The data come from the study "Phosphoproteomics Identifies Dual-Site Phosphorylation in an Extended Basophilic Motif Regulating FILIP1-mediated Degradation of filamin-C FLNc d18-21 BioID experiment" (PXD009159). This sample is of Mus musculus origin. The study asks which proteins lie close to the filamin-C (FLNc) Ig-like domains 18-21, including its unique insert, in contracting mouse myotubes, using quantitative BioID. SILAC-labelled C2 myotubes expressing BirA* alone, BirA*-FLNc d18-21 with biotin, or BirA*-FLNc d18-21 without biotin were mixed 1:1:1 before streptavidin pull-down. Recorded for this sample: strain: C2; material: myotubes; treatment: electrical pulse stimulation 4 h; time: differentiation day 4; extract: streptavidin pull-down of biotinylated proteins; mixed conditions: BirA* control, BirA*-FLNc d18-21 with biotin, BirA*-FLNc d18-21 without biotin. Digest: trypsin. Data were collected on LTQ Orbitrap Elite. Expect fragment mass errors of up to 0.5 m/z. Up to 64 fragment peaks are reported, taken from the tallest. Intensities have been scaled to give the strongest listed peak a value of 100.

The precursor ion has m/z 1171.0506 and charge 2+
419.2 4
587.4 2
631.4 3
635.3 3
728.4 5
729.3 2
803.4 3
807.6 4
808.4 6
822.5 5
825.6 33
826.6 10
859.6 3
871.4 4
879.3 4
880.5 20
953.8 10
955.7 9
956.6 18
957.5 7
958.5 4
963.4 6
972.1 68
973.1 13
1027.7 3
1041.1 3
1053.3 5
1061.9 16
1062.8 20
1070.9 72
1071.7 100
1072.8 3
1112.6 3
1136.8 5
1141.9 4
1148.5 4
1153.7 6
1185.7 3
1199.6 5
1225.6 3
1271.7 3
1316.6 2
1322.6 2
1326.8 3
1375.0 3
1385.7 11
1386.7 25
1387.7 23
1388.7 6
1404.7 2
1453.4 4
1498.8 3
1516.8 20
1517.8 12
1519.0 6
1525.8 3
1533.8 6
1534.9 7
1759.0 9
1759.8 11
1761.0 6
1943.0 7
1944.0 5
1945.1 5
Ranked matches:
- AEPTPSPQFPFADMPPPDTYK[Label:13C(6)15N(2)]	high, 99%
Chemical formula: C102[13C]6H153N21[15N]2O33S; Calculated mass: 2340.0864 Da; Precursor error: +0.1 ppm; Cleavages seen: 12 of 20; Protein match: Titin (Ttn, A2ASS6); Location: 874-894
Assigned peaks: 419.2 [y3], 631.4 [y5], 728.4 [y6], 729.3 [y6 13C], 807.6 [y7-H2O], 822.5 [y14-H2O++], 825.6 [y7], 826.6 [y7 13C], 955.7 [b9], 956.6 [y8], 957.5 [y8 13C], 972.1 [y17++], 1070.9 [y19++], 1071.7 [y9], 1072.8 [y9 13C], 1199.6 [b11], 1271.7 [y11-H2O], 1385.7 [b13], 1386.7 [y12], 1387.7 [y12 13C], 1498.8 [b14-H2O], 1516.8 [b14], 1517.8 [b14 13C], 1533.8 [y13], 1759.0 [y15], 1759.8 [y15 13C], 1943.0 [y17], 1944.0 [y17 13C]